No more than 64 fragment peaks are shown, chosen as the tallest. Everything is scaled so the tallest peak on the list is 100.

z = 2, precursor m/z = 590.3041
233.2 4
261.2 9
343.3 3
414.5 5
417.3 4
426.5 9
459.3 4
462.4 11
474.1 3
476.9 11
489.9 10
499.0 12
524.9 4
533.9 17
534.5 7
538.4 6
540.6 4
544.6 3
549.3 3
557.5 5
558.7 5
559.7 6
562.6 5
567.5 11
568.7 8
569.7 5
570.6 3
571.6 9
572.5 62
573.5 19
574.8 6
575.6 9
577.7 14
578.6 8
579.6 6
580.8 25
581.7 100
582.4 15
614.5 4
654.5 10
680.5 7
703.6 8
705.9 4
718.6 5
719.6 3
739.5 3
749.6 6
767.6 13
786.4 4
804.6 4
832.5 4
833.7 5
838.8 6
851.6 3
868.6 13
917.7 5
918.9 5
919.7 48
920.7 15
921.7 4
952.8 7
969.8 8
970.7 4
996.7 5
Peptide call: IFSELQASER
How sure: 95%
Modifications: none
Monoisotopic mass: 1178.5932 Da
Intensity explained: 47%
Cleavages seen: 5 of 9
Precursor neutral mass: 1178.594 Da
Order taken from the database: L5-Q6, A7-R10
Peak annotations: precursor-H2O 2+ 581.7; b5-H2O 572.5; y8 919.7; b5-H2O iso1 573.5; y9 2+ 533.9; y8 iso1 920.7; y4 462.4; b2 261.2; y6 703.6; b6 718.6; a2 233.2; y7 832.5; b4-H2O 459.3

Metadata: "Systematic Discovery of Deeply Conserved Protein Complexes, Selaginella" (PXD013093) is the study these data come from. The biological source of the sample is Selaginella moellendorffii. Sample conditions: run type: fraction series; material: green tissue; extract: native protein extract, size exclusion chromatography; fraction: SEC fraction 06. The proteins had been digested by trypsin. The mass spectrometer was Orbitrap Fusion Lumos. Fragment tolerance: 0.5 m/z.